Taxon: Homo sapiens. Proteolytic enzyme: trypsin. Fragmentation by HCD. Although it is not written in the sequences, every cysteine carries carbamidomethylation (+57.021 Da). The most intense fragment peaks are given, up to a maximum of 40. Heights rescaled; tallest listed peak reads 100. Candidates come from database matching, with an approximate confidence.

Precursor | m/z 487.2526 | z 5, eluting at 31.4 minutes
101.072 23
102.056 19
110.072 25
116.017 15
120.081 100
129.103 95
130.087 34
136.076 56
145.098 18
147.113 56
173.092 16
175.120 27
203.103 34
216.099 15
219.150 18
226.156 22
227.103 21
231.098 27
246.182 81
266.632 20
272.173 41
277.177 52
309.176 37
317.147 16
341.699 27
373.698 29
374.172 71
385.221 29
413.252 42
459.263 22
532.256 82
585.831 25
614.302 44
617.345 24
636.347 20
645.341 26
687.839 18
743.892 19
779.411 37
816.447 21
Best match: IRDM[+15.9949]ITEASQTPKEPTKEDVK, 99%
Mods: oxidation on M4
Formula: C102H174N28O38S
Mass error: +0.1 ppm
Share of listed intensity explained: 45%
Backbone bonds with an ion: 10 of 20
Protein: Large ribosomal subunit protein mL62 (MRPL58, Q14197)
Residues: 154-174
Identified fragments: y1-H2O at 129.10 | b4 at 532.26 | y2 at 246.18 | y1 at 147.11 | y14 2+ at 779.41 | y1-NH3 at 130.09 | b6 2+ at 373.70 | b3 at 385.22 | b5 at 645.34 | a5 at 617.35 | imm Q at 101.07 | y7 at 816.45 | y11 2+ at 636.35 | b4 2+ at 266.63 | imm E at 102.06 | y13 2+ at 743.89 | int(SQT) at 317.15